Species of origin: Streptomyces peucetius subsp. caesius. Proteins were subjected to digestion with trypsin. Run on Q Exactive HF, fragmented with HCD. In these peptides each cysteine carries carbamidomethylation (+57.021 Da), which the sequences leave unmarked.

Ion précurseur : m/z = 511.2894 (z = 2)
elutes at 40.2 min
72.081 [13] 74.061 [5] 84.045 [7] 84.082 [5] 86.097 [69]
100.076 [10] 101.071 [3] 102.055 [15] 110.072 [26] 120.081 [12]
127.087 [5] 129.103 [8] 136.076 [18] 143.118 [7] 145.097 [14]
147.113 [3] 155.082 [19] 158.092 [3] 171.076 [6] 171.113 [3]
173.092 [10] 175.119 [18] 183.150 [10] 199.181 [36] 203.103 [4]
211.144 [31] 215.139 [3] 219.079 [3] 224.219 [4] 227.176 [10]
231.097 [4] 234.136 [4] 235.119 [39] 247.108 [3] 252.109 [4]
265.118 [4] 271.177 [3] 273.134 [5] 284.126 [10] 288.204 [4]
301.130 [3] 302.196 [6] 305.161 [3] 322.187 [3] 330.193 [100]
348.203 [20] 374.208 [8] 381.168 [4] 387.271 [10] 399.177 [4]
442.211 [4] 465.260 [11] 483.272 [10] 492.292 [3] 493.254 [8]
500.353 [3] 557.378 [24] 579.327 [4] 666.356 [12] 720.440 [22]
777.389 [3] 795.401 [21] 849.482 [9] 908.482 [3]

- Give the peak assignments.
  {"72.08": "imm. V", "84.05": "imm. E-H2O", "86.10": "imm. L/I", "102.06": "imm. E", "120.08": "imm. F", "158.09": "y1-NH3", "175.12": "y1", "199.18": "a2", "227.18": "b2", "305.16": "y2-NH3", "322.19": "y2", "492.29": "y4", "579.33": "y5", "666.36": "y6", "777.39": "y7-H2O", "795.40": "y7", "908.48": "y8"}

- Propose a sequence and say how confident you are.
  LLESSAVFR, 99%

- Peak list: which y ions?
  y1, y2, y4, y5, y6, y7 and y8.

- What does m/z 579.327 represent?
  The m/z 579.327 peak is y5, meaning the last 5 residues (SAVFR), charge 1+.

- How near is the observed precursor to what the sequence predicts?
  +3.8 ppm, based on a calculated m/z of 511.2875.

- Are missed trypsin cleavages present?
  Missed cleavages: none.